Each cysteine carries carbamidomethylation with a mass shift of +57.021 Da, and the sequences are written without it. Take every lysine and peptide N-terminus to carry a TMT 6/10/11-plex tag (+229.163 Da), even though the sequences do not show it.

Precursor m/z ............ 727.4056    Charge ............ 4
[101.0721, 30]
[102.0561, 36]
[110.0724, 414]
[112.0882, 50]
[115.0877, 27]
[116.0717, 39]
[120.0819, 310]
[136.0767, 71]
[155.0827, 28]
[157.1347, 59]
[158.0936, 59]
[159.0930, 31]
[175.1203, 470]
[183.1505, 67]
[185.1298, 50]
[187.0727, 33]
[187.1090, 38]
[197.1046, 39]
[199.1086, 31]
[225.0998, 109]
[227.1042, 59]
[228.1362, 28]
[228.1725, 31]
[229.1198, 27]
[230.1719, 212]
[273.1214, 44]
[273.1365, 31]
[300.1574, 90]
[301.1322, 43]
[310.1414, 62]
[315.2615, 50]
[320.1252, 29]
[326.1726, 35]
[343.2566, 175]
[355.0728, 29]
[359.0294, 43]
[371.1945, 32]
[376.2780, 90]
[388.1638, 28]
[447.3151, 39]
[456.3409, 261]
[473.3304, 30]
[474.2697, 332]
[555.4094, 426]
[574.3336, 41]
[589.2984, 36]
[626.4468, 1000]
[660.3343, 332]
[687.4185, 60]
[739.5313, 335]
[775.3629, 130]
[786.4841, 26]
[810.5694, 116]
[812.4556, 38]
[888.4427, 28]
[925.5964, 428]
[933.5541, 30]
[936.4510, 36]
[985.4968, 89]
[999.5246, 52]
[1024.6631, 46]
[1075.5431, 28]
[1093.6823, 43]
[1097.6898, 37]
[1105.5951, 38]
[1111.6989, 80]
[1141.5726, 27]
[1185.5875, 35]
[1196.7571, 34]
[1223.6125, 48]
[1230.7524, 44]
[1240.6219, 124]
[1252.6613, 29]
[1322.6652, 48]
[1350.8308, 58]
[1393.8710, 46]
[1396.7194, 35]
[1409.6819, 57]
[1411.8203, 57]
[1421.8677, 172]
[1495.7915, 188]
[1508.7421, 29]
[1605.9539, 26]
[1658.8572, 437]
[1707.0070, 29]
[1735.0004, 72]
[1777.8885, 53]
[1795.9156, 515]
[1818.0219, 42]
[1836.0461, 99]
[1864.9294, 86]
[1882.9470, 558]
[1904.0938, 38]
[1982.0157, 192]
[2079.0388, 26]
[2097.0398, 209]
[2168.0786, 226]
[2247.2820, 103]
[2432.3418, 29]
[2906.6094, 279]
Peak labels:
ion	m/z
y1 +R	175.1203
y4 +ALD	474.2697
y5 +D	589.2984
y6 +A	660.3343
y7 +D	775.3629
y8 +L	888.4427
y9 +P	985.4968
y12 +PGT	1240.6219
y13 +R	1396.7194
y14 +V	1495.7915
y15 +Y	1658.8572
y16 +H	1795.9156
y17 +S	1882.9470
y18 +V	1982.0157
y19 +D	2097.0398
y20 +A	2168.0786
b1 +L	343.2566
b2 +I	456.3409
b3 +V	555.4094
b4 +A	626.4468
b5 +I	739.5313
b6 +A	810.5694
b7 +D	925.5964
b8 +V	1024.6631
b9 +S	1111.6989
b11 +HY	1411.8203
b19	2247.2820
y1-NH3	158.0936
y2-NH3	273.1214
y17-H2O	1864.9294
y19-H2O	2079.0388
y20-H2O^2	1075.5431
b9-H2O	1093.6823
b10-H2O	1230.7524
b16-H2O	1904.0938
a1	315.2615
precursor	2906.6094
internal PG	155.0827
internal AI-CO	157.1347
internal AI	185.1298
internal AD	187.0727
internal VS	187.1090
internal SH-CO	197.1046
internal TP	199.1086
internal SH	225.0998
internal LD	229.1198
internal HY-CO	273.1365
internal IAD	300.1574
internal HY	301.1322
internal PLD	326.1726
internal AIAD	371.1945
internal SHY	388.1638
immonium H	110.0724
immonium R-NH3	112.0882
immonium Y	136.0767
intact tag	230.1719
Matches:
- LIVAIADVSHYVRPGTPLDADALDR [firm]
Elemental formula: C127[13C]4H213N34[15N]O39; Theoretical neutral mass: 2905.5864 Da; Error: +2.4 ppm; Bond coverage: 20 of 24; Neutral mass: 2905.593 Da; Residues the ladder does not order: P14-T16, A22-D24

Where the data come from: The sample is from Cupriavidus necator H16. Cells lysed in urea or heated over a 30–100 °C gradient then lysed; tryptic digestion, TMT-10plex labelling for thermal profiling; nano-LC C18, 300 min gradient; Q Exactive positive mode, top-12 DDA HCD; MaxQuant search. Recorded for this sample: strain: H16; material: cells. The enzyme used for digestion was trypsin. MS instrument: Q Exactive. Note that fragments of known charge are reported as if singly charged.